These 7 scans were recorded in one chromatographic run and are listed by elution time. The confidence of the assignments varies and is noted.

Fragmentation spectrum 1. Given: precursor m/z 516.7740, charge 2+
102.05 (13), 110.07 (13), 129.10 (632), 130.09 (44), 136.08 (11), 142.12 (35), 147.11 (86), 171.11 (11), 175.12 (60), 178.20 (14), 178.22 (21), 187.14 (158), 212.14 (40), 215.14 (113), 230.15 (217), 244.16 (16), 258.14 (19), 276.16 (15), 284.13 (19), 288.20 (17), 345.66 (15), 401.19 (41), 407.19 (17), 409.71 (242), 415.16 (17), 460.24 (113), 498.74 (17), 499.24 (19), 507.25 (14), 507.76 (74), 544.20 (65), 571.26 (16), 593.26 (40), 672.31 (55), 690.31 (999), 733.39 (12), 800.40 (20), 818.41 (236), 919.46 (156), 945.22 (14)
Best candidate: ITKPGEMEK (secure, 98%)
Elemental formula: C44H77N11O15S
Measured neutral mass: 1031.533 Da
Explained peaks: immonium E at 102.05; y1-H2O at 129.10; y1-NH3 at 130.09; y1 at 147.11; a2 at 187.14; b4-NH3++ at 212.14; b2 at 215.14; TK internal at 230.15; y2-H2O at 258.14; y2 at 276.16; PGE internal at 284.13; y6++ at 345.66; y7-NH3++ at 401.19; y3 at 407.19; y7++ at 409.71; PGEM internal at 415.16; y8++ at 460.24; precursor-H2O++ at 507.76; PGEME internal at 544.20; y5 at 593.26; y6-H2O at 672.31; y6 at 690.31; y7-H2O at 800.40; y7 at 818.41; y8 at 919.46

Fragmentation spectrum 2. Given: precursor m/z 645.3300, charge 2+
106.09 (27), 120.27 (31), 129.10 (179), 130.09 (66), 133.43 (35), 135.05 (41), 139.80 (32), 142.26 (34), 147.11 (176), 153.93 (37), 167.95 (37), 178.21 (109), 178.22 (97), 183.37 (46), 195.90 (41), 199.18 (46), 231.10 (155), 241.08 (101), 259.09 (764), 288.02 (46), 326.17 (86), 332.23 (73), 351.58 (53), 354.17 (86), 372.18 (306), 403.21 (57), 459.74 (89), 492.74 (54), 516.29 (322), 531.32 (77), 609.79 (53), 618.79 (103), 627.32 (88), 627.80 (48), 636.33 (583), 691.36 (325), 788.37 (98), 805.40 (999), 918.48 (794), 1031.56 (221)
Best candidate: EEIINC(cam)AQGKK (secure, 98%)
Elemental formula: C53H92N16O19S
Measured neutral mass: 1288.645 Da
Explained peaks: y1-H2O at 129.10; y1-NH3 at 130.09; y1 at 147.11; a2 at 231.10; b2-H2O at 241.08; b2 at 259.09; y3 at 332.23; b3-H2O at 354.17; b3 at 372.18; y7++ at 403.21; y8++ at 459.74; y9++ at 516.29; y5 at 531.32; precursor-H2O++ at 636.33; y6 at 691.36; y7-NH3 at 788.37; y7 at 805.40; y8 at 918.48; y9 at 1031.56

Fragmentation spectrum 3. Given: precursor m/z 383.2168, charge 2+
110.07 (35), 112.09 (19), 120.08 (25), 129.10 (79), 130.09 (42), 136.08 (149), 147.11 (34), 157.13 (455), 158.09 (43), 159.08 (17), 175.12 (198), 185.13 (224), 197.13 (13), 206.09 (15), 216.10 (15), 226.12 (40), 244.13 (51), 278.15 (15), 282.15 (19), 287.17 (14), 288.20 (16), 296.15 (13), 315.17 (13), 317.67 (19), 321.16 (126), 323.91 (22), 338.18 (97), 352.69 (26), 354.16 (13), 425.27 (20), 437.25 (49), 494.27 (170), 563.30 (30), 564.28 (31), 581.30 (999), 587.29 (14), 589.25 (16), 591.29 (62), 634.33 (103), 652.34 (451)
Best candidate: LASGVYR (secure, 98%)
Elemental formula: C34H56N10O10
Measured neutral mass: 764.419 Da
Explained peaks: immonium R-NH3 at 112.09; immonium Y at 136.08; a2 at 157.13; y1-NH3 at 158.09; AS internal at 159.08; y1 at 175.12; b2 at 185.13; ASG internal at 216.10; SGV-H2O internal at 226.12; SGV internal at 244.13; y5-H2O++ at 282.15; ASGV internal at 315.17; y6-H2O++ at 317.67; y2-NH3 at 321.16; y2 at 338.18; y3 at 437.25; y4 at 494.27; y5-H2O at 563.30; y5-NH3 at 564.28; y5 at 581.30; y6-H2O at 634.33; y6 at 652.34

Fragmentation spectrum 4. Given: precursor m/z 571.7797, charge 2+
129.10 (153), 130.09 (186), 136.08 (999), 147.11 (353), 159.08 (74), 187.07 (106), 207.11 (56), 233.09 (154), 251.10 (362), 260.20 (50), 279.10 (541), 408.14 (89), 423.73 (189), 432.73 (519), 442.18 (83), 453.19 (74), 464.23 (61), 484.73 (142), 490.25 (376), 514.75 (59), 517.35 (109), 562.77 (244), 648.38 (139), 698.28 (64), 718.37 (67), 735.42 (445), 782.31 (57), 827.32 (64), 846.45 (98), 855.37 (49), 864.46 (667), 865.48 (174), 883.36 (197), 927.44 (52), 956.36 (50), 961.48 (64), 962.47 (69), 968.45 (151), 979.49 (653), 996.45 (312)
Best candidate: YDESMRTIK (secure, 99%)
Elemental formula: C48H79N13O17S
Measured neutral mass: 1141.545 Da
Explained peaks: y1-H2O at 129.10; y1-NH3 at 130.09; immonium Y at 136.08; y1 at 147.11; a2 at 251.10; y2 at 260.20; b2 at 279.10; b3 at 408.14; y7-H2O++ at 423.73; y7++ at 432.73; b7++ at 442.18; y8++ at 490.25; y4 at 517.35; precursor-H2O++ at 562.77; y5 at 648.38; y6 at 735.42; b6 at 782.31; y7-H2O at 846.45; a7 at 855.37; y7 at 864.46; y7 isotope at 865.48; b7 at 883.36; y8-H2O at 961.48; y8-H2O isotope at 962.47; a8 at 968.45; y8 at 979.49; b8 at 996.45

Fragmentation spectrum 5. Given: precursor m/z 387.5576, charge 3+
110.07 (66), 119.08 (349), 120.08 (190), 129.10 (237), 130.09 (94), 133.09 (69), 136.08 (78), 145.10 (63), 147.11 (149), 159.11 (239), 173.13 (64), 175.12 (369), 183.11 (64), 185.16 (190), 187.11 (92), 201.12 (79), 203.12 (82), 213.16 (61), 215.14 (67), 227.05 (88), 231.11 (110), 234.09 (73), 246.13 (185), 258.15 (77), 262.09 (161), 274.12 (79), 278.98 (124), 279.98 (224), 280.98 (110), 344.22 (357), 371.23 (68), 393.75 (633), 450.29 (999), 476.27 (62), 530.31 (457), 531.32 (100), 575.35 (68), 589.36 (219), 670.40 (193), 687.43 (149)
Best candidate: TC(cam)LVSAVVRR (probable, 95%)
Elemental formula: C48H89N17O14S
Measured neutral mass: 1159.651 Da
Explained peaks: VS-CO internal at 159.11; y1 at 175.12; LV-CO internal at 185.16; VS internal at 187.11; LV internal at 213.16; a2 at 234.09; C(cam)L-CO internal at 246.13; VSA internal at 258.15; b2 at 262.09; C(cam)L internal at 274.12; y6++ at 344.22; LVSA internal at 371.23; y7++ at 393.75; y8++ at 450.29; y9++ at 530.31; y6-NH3 at 670.40; y6 at 687.43

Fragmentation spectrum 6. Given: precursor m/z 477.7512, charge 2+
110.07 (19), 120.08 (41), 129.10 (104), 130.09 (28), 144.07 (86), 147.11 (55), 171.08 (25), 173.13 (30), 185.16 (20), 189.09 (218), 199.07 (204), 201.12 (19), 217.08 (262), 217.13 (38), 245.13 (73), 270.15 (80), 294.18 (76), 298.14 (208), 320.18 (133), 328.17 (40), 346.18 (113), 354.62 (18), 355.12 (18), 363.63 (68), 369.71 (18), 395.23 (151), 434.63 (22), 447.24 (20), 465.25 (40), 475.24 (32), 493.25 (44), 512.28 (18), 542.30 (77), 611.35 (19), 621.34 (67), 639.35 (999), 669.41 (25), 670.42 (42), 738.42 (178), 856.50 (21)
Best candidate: not identified
Measured neutral mass: 953.488 Da

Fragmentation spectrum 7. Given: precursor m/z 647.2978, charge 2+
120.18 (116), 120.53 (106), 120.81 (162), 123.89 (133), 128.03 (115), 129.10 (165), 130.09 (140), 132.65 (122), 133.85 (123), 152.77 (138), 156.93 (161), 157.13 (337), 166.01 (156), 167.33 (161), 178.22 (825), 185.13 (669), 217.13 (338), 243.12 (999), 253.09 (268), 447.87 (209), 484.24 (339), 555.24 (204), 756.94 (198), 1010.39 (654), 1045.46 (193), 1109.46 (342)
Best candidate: no confident match
Measured neutral mass: 1292.581 Da

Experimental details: Setup: Orbitrap Fusion ETD, HCD. Material: synthetic peptides.